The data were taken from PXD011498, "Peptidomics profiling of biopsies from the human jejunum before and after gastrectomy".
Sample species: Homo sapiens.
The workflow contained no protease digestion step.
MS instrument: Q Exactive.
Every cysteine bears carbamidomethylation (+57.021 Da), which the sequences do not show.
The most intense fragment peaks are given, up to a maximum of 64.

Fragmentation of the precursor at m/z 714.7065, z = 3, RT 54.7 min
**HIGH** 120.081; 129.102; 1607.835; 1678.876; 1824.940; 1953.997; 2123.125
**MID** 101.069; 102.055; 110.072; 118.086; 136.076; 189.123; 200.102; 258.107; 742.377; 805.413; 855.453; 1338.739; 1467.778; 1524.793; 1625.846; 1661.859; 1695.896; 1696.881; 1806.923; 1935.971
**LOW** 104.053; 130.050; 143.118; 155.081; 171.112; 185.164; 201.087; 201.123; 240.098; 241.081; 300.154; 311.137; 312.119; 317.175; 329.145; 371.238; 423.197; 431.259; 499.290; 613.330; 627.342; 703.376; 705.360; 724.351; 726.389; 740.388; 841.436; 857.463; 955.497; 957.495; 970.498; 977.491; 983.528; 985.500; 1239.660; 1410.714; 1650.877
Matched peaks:
101.069,imm. Q
102.055,imm. E
118.086,y_1
171.112,y_2-H2O
189.123,y_2
200.102,AQ internal
201.087,b_2
240.098,QE-H2O internal
258.107,QE internal
300.154,y_3-H2O
311.137,AQE-H2O internal
329.145,AQE internal
499.290,b_5
627.342,b_6
724.351,b_7-H2O
742.377,b_7
855.453,b_8
977.491,b_18²⁺
1239.660,b_11
1338.739,b_12
1467.778,b_13
1524.793,b_14
1607.835,b_15-H2O
1625.846,b_15
1678.876,b_16-H2O
1696.881,b_16
1806.923,b_17-H2O
1824.940,b_17
1935.971,b_18-H2O
1953.997,b_18
Best candidate: (ac)-ASKGLQDLKQQVEGTAQEAV, 0.98
Mods: acetylation on the N-terminus
Elemental formula: C90H152N26O34
Explained intensity: 56%
Cleavages seen: 14 of 19
Protein match: Adipogenesis regulatory factor (ADIRF, Q15847)
Organism: Homo sapiens
Measured neutral mass: 2141.098 Da
Order not fixed by the main ion series: A1-S2, K3-L5, K9-Q11